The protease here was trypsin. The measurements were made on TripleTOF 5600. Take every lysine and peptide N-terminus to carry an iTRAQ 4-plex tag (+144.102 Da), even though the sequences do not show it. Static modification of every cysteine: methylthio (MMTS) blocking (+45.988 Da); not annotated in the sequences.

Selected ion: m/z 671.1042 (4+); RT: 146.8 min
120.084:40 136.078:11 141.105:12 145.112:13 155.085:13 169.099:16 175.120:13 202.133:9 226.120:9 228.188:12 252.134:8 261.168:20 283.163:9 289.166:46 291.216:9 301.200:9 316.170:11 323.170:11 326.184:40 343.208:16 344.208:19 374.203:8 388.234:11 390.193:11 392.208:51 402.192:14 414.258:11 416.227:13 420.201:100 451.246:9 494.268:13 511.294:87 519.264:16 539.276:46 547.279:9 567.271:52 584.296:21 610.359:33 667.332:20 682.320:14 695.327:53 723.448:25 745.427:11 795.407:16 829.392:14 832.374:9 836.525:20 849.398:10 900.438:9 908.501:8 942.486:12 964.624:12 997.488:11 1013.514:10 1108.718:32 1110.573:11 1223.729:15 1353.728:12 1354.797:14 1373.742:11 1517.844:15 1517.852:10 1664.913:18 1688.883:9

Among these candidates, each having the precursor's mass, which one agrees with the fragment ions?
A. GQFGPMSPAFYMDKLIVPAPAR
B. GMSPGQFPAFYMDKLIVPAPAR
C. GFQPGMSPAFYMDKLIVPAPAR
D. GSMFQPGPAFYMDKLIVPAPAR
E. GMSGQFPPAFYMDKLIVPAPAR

Option D, GSMFQPGPAFYMDKLIVPAPAR. In terms of matched b and y ions, the counts are 12 for A, 13 for B, 12 for C, 16 for D and 13 for E.

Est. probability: 0.99
Peak assignments:
- y1+, 175.120
- y3+, 343.208
- y5+, 511.294
- y6+, 610.359
- y7+, 723.448
- y8+, 836.525
- y9+, 1108.718
- y10+, 1223.729
- y11+, 1354.797
- y12+, 1517.852
- y13+, 1664.913
- b1+, 202.133
- b2+, 289.166
- b3+, 420.201
- b4+, 567.271
- b5+, 695.327
- b7+, 849.398
- y3-NH3+, 326.184
- y5-NH3+, 494.268
- y15-NH3++, 908.501
- b3-H2O+, 402.192
- b7-NH3+, 832.374
- a2+, 261.168
- a3+, 392.208
- a4+, 539.276
- a5+, 667.332
- PGP internal, 252.134
- PGPA internal, 323.170
- Y immonium, 136.078